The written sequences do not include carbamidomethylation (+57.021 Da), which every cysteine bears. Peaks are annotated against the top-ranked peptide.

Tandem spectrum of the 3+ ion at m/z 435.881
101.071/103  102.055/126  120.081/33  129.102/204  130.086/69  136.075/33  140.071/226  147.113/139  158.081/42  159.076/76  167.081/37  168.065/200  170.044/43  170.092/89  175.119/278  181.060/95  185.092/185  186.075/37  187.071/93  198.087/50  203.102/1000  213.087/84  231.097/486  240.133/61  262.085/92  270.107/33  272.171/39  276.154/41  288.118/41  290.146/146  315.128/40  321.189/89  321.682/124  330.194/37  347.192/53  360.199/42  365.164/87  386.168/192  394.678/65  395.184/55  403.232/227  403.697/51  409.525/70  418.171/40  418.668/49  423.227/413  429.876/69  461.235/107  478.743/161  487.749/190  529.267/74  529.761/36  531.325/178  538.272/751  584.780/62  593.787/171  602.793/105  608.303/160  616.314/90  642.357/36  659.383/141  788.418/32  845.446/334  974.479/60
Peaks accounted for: y1 (175.119), y2 (290.146), y3 (403.232), y4 (531.325), y5 (659.383), y5 2+ (330.194), y6 (788.418), y7 (845.446), y7 2+ (423.227), y8 2+ (487.749), y9 2+ (538.272), y10 2+ (602.793), b2 (231.097), y5-NH3 (642.357), y5-H2O 2+ (321.189), y5-NH3 2+ (321.682), y8-H2O 2+ (478.743), y9-H2O 2+ (529.267), y9-NH3 2+ (529.761), y10-H2O 2+ (593.787), b2-H2O (213.087), a2 (203.102), parent-H2O 3+ (429.876), internal EG-CO (159.076), internal EG (187.071), internal TEG-H2O (270.107), internal TEG (288.118), internal GEQ (315.128), imm. Q (101.071), imm. E (102.055)
Sequences that fit:
1) TETEGEQKIDR | 99%
PTMs: none
Chemical formula: C52H88N16O23
Theoretical neutral mass: 1304.6208 Da
Intensity explained: 66%
Bond coverage: 10 of 10
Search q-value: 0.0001
Protein match: GrpE protein homolog (AXG93_2772s1130, A0A176WGI7)
Organism: Marchantia polymorpha
Observed mass: 1304.621 Da

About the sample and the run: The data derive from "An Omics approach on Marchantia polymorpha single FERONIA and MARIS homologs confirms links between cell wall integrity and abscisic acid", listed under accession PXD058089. Derived from Marchantia polymorpha. The sample: run type: fraction series; material: thallus with rhizoids; pooled conditions: Tak-1, Tak-2, Mpfer-1, Mpmri-1; extract: strong cation exchange fractionation; fraction: SCX fraction 6. Proteins were digested with trypsin. Spectra were acquired by HCD fragmentation; the instrument was Q Exactive Plus.